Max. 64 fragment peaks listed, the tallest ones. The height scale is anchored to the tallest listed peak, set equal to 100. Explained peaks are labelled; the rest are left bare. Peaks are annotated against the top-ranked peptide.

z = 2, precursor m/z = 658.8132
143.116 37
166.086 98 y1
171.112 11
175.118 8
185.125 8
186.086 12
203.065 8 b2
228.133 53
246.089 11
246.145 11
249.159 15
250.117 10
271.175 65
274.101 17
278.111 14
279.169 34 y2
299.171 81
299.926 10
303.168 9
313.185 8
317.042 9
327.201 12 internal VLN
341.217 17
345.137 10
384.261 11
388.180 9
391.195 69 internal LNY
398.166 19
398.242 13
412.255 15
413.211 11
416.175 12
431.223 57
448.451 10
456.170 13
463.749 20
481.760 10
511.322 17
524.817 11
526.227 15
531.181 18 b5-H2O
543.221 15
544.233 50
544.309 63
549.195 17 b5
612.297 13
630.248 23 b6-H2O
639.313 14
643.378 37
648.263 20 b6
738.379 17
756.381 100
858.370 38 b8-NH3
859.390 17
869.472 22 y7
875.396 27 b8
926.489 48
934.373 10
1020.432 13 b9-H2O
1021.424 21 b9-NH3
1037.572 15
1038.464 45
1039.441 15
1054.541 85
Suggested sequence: SDMNTVLNYIF
Estimated confidence: firm, 99%
Other contenders: none
Modified residues: none | Molecular formula: C59H89N13O19S | Intensity explained: 26% | Cleavages seen: 7 of 10 | Termini: one end was not made by the enzyme

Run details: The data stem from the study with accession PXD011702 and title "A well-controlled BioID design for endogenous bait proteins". Sample source (organism): Homo sapiens. The study develops a BioID proximity-labelling design for endogenous p53 in which a T2A-BirA* module is knocked into the TP53 locus and a base editor converts T2A cleavage into a p53-BirA* fusion, giving isogenic control and bait populations. Endogenous-design samples are compared with forced overexpression of p53-BirA* and parental controls by label-free quantification after doxorubicin treatment, in biological triplicate. The sample was digested using trypsin. Spectra were acquired on Q Exactive. Fragment peaks have been charge-reduced to 1+ wherever their charge could be determined.